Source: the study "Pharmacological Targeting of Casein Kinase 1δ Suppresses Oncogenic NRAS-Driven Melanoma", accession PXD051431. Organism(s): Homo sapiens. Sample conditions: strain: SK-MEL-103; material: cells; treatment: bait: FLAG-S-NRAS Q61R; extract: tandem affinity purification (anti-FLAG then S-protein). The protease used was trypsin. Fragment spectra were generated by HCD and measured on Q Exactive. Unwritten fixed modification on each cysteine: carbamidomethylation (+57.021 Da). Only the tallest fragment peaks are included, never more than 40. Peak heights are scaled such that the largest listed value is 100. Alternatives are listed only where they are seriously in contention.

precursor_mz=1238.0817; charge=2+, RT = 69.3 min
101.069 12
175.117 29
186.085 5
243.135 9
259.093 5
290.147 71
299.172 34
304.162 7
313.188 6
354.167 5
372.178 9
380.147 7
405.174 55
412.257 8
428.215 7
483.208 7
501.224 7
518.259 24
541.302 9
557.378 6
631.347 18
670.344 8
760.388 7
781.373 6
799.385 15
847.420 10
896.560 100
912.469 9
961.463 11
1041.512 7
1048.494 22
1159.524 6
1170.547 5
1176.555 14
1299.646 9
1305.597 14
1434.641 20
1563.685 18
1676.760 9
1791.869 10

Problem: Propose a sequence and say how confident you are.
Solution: LGQLEEELEEEQSNSELLN[Deamidated]DR [99%]

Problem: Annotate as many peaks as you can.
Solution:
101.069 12 n/a
175.117 29 n/a
186.085 5 n/a
243.135 9 internal LE
259.093 5 internal EE
290.147 71 y2
299.172 34 b3
304.162 7 n/a
313.188 6 n/a
354.167 5 internal LEE-H2O
372.178 9 internal LEE
380.147 7 n/a
405.174 55 y3
412.257 8 b4
428.215 7 internal GQLE
483.208 7 n/a
501.224 7 internal LEEE
518.259 24 y4
541.302 9 b5
557.378 6 n/a
631.347 18 y5
670.344 8 b6
760.388 7 y6
781.373 6 b7-H2O
799.385 15 b7
847.420 10 y7
896.560 100 n/a
912.469 9 b8
961.463 11 y8
1041.512 7 b9
1048.494 22 y9
1159.524 6 y10-NH3
1170.547 5 b10
1176.555 14 y10
1299.646 9 n/a
1305.597 14 y11
1434.641 20 y12
1563.685 18 y13
1676.760 9 y14
1791.869 10 n/a

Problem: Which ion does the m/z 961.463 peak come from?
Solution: m/z 961.463 = y8; the last 8 residues (NSELLNDR), charge 1+.